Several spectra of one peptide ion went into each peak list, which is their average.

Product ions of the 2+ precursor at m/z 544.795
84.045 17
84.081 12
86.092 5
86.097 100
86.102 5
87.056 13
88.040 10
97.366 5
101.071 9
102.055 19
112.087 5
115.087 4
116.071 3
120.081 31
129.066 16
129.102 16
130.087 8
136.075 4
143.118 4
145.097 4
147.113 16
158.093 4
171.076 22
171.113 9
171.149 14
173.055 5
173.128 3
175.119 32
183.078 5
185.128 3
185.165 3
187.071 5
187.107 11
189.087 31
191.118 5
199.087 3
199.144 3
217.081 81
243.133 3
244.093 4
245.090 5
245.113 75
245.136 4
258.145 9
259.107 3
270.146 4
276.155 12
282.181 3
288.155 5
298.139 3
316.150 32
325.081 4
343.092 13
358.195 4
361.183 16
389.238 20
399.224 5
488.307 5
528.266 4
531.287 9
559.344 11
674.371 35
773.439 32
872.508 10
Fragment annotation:
147.113  y1
276.155  y2
389.238  y3
488.307  y4
559.344  y5
674.371  y6
773.439  y7
872.508  y8
217.081  b2
316.150  b3
129.102  y1-H2O
130.087  y1-NH3
258.145  y2-H2O
298.139  b3-H2O
189.087  a2
288.155  a3
143.118  int. AV-CO
171.113  int. AV
171.149  int. VV-CO
187.071  int. N(+0.98)A
199.144  int. VV
243.133  int. LE
399.224  int. N(+0.98)AVL
84.045  imm. E-H2O
84.081  imm. K-NH3
86.097  imm. L/I
88.040  imm. D
102.055  imm. E
Suggested sequence: TDVVN(+0.98)AVLEK, probability 99%
Modified residues: deamidation on N5 | Calculated mass: 1087.5761 Da | Intensity explained: 60% | Organism: Escherichia coli

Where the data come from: Organism(s): Escherichia coli. Dissociation method: HCD.